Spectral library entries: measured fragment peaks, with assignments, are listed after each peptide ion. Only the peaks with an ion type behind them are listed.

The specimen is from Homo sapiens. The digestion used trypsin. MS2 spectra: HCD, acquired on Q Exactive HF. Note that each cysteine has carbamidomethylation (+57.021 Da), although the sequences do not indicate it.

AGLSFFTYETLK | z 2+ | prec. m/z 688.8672
101.072	310	a2
102.056	267	immonium E
120.082	999	immonium F
129.067	126	b2
129.103	356	y1-H2O
130.088	190	y1-NH3
136.076	511	immonium Y
147.114	272	y1
242.152	208	b3
653.351	210	y5
680.356	205	parent-NH3²⁺
754.405	311	y6
901.467	409	y7
1048.540	231	y8
1135.580	288	y9
Certainty: 0.99